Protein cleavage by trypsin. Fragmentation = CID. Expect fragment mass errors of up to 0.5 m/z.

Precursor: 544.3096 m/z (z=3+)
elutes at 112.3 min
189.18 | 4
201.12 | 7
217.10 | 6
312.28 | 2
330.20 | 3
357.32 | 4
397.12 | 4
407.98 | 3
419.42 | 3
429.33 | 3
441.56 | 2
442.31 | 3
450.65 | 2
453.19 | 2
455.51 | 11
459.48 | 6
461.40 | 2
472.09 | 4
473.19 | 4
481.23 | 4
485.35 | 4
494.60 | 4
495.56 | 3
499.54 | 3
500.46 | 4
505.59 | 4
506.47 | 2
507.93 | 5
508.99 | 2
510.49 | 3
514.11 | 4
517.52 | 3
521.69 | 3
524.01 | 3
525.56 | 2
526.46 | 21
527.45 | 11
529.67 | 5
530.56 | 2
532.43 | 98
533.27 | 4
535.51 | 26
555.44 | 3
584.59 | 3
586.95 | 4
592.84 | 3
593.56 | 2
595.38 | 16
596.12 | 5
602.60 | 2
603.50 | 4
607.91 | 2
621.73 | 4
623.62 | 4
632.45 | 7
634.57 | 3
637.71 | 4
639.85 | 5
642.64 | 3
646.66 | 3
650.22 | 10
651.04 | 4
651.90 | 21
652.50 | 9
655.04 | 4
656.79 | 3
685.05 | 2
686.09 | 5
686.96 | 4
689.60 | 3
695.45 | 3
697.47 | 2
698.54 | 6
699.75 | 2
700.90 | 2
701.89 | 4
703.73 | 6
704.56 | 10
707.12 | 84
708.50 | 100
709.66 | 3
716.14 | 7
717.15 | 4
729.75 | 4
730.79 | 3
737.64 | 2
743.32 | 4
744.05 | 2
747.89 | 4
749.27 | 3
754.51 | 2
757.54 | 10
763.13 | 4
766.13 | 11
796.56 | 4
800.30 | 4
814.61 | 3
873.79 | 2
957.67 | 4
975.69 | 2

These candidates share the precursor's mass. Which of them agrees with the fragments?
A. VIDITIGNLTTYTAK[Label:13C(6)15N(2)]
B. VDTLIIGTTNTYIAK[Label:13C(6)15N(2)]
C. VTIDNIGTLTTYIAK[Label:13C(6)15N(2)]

C - VTIDNIGTLTTYIAK[Label:13C(6)15N(2)]. Matched b and y ions: 6 for A, 6 for B and 10 for C.

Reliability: good
Peak identities: b2 201.12 | b4 429.33 | b9-H2O²⁺ 455.51 | y12-H2O²⁺ 650.22 | y6 704.56 | y13-H2O²⁺ 707.12 | y14-H2O²⁺ 757.54